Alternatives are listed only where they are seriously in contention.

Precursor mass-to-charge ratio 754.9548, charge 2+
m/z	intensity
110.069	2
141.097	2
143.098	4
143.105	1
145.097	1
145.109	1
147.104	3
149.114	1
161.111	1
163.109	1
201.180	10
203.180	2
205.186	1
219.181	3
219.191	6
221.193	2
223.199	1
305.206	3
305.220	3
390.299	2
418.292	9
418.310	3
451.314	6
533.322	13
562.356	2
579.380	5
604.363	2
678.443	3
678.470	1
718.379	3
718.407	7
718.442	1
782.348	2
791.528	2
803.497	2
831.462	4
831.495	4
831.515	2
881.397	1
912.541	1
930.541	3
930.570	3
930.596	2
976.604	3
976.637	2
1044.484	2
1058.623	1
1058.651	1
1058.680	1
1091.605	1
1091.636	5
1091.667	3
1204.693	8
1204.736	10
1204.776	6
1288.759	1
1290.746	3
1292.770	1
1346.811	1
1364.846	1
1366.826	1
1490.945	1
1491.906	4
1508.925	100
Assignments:
a1: 390.299
b1: 418.292
y1: 451.314
b2: 533.322
y2-NH3: 562.356
y2: 579.380
b3: 604.363
y3: 678.443
b4: 718.407
y4: 791.528
a5: 803.497
b5: 831.495
b6-H2O: 912.541
b6: 930.570
y6: 976.604
b7: 1058.623
y7: 1091.636
precursor: 1508.925
Rank 1: [iTRAQ8plex]-IDANLVQK[iTRAQ8plex] (prob. 0.99)
Molecular formula: C53[13C]14H117N17[15N]2O19
Error: -15.4 ppm
Explained intensity: 58%
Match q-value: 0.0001
Precursor neutral mass: 1507.895 Da
Residues the ladder does not order: none

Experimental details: Source species: Arachis hypogaea. Experimental condition: run type: fraction series; material: shell; extract: high-pH reversed-phase peptide fraction; itraq channels: mixed treatment conditions. For digestion, trypsin was used. The instrument used was TripleTOF 5600.